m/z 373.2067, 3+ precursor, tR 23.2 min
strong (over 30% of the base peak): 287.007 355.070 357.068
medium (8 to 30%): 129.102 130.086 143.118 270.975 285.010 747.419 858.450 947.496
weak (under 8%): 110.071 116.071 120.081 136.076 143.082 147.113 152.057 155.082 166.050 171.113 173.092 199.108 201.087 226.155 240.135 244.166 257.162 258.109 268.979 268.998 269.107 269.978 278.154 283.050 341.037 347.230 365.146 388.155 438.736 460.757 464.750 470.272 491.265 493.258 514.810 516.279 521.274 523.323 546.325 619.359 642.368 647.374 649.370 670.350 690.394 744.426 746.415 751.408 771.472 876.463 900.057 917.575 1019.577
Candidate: AVAEGAKNVMK
Match probability: 99%
Chemical formula: C47H84N14O15S
Calculated monoisotopic mass: 1116.5961 Da
Matched intensity: 22%
From protein: Serine/threonine-protein kinase N2 (PKN2, Q16513)
Species: Homo sapiens
Precursor neutral mass: 1116.598 Da
Order not shown by the fragments: A1-V2, N8-V9
Peak assignments: y1-H2O at 129.102 | y1-NH3 at 130.086 | a2 at 143.118 | y1 at 147.113 | b2 at 171.113 | y2 at 278.154 | y8++ at 438.736 | y4 at 491.265 | y5 at 619.359 | y6 at 690.394 | y7 at 747.419 | y8-H2O at 858.450 | y8 at 876.463 | y9 at 947.496

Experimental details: Taxonomy: Homo sapiens. The sample: material: primary tumor tissue (colon); clinical group: colorectal adenocarcinoma; extract: HLA class I peptides (W6/32 immunoprecipitation). The experiment did not involve protease digestion of the sample. The mass spectrometer used for acquisition was Orbitrap Ascend.